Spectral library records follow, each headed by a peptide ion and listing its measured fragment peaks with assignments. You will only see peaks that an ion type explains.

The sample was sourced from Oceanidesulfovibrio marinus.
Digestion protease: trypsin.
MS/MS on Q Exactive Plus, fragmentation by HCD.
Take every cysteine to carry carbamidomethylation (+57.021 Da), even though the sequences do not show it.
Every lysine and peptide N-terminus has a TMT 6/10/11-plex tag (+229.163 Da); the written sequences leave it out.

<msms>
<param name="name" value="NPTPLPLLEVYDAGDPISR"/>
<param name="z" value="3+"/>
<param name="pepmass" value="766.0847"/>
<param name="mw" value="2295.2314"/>
<MZ>102.055 136.075 175.119 183.112 183.149 201.123 211.144 215.139 229.119 230.170 235.144 243.134 244.092 245.124 251.101 262.150 263.139 279.097 298.175 324.227 341.145 342.202 344.212 378.166 421.280 453.270 455.258 472.287 514.317 524.302 542.313 552.338 587.314 644.335 663.408 715.372 724.454 734.439 752.450 830.399 934.592 962.587 975.453 993.463 1075.670 1092.530 1203.565 1204.712 1221.572 1334.665</MZ>
<rel>2 11 10 2 21 4 24 3 3 5 3 18 1 2 1 7 1 5 1 11 2 3 10 3 1 28 3 100 1 5 20 2 5 20 2 24 8 14 86 24 3 32 2 34 6 11 2 9 8 4</rel>
<annotation>"immonium E" "immonium Y" "y1" "int. IS-H2O" "int. PL-CO" "int. IS" "int. PL" "int. LE-CO" "int. EV" "tag ion" "int. VY-CO" "int. LE" "int. DAG" "y2-NH3" "int. YD-CO" "y2" "int. VY" "int. YD" "int. PIS" "int. LPL" "int. AGDP" "int. LEV" "b1" "int. VYD" "int. PLPL" "int. PLLE" "y4-NH3" "y4" "a3" "b3-H2O" "b3" "int. PLLEV" "y5" "y6" "int. PLPLLE" "y7" "a5" "b5-H2O" "b5" "y8" "a7" "b7" "y9-H2O" "y9" "b8" "y10" "y11-H2O" "b9" "y11" "y12"</annotation>
</msms>
Confidence: high

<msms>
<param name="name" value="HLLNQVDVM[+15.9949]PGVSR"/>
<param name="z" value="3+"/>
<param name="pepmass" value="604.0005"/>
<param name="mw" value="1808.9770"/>
<MZ>101.071 110.071 155.081 175.119 187.107 200.139 215.102 215.113 228.134 230.170 240.660 243.108 245.124 247.111 254.149 258.150 262.150 297.202 299.668 331.667 339.233 342.177 343.160 354.223 362.137 367.228 409.739 418.253 452.318 455.261 457.202 459.274 467.786 480.312 498.267 515.293 516.787 525.300 543.273 574.835 575.337 582.666 593.397 598.330 662.328 697.398 707.440 761.397 807.501 812.425 818.472 835.499 858.412 876.425 911.494 934.563 975.493 1032.565 1049.595</MZ>
<rel>22 4 3 16 5 3 6 2 5 12 7 18 4 5 3 9 8 9 4 5 4 2 2 49 4 43 14 82 5 2 3 4 8 55 6 100 19 52 3 2 3 11 44 21 20 21 37 17 3 47 2 16 2 39 13 3 11 2 8</rel>
<annotation>"immonium Q" "immonium H" "int. PG" "y1" "int. VS" "int. LN-CO" "int. VD" "int. NQ-CO" "int. LN" "tag ion" "b2++" "int. NQ" "y2-NH3" "int. VM[+15.9949]" "int. PGV" "y5++" "y2" "b3++" "y6-CH4SO++" "y6++" "a1" "int. NQV" "int. QVD" "b4++" "int. DVM[+15.9949]" "b1" "b5-NH3++" "b5++" "a2" "int. LNQV" "int. NQVD" "b6-NH3++" "b6++" "b2" "y5-NH3" "y5" "b7-NH3++" "b7++" "y10-H2O++" "b8++" "b8++ 13C" "precursor-CH4SO+++" "b3" "y6-CH4SO" "y6" "y7-CH4SO" "b4" "y7" "a5" "y8-CH4SO" "b5-NH3" "b5" "y8-H2O" "y8" "y9-CH4SO" "b6" "y9" "b7-NH3" "b7"</annotation>
</msms>
Confidence: high